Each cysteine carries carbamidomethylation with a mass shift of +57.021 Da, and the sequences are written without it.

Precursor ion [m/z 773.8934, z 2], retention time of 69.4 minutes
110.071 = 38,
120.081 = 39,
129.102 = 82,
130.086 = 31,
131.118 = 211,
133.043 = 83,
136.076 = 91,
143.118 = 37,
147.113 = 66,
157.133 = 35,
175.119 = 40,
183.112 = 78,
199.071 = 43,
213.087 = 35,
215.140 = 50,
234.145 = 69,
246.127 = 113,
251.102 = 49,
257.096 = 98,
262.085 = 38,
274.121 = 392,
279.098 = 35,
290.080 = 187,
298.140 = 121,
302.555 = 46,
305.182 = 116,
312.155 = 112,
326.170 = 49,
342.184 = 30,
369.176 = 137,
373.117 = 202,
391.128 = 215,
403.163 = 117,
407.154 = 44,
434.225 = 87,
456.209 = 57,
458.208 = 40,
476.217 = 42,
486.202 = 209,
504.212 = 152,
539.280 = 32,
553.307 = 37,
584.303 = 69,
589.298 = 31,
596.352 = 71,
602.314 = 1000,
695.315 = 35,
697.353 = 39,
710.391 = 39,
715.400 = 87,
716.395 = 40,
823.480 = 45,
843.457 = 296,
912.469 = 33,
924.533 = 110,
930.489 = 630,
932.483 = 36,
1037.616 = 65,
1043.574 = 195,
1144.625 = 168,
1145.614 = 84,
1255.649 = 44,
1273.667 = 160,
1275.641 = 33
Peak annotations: 147.113 [y1 +K] | 234.145 [y2 +S] | 305.182 [y3 +A] | 434.225 [y4 +E] | 602.314 [y6 +PA] | 715.400 [y7 +L] | 843.457 [y9 +AG] | 930.489 [y10 +S] | 1043.574 [y11 +L] | 1144.625 [y12 +T] | 1273.667 [y13 +E] | 274.121 [b2 +IC] | 403.163 [b3 +E] | 504.212 [b4 +T] | 129.102 [y1-H2O] | 130.086 [y1-NH3] | 584.303 [y6-H2O] | 1255.649 [y13-H2O] | 486.202 [b4-H2O] | 246.127 [a2] | 476.217 [a4] | 215.140 [internal-TL] | 262.085 [internal-CE-CO] | 290.080 [internal-CE] | 298.140 [internal-PAE] | 369.176 [internal-PAEA] | 373.117 [internal-CET-H2O] | 391.128 [internal-CET] | 456.209 [internal-PAEAS] | 133.043 [immonium C(cam)]
Best match: ICETLSAGLPAEASK, probability 0.99
Mods: only the fixed ones
Intensity explained: 73%
Cleavages seen: 11 of 14
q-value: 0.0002
From protein: glycogenin glucosyltransferase (GEV33_004062, A0A8J6HH77)
Position in protein: 510-524
Precursor neutral mass: 1545.772 Da
Order not shown by the fragments: I1-C2, A7-G8, P10-A11

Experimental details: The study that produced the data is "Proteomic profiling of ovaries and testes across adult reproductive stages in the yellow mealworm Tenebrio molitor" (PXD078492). The sample derives from Tenebrio molitor. Sample conditions: material: ovary; time: 1 days post-eclosion. Digestion was done with trypsin. Measured on Q Exactive HF (HCD).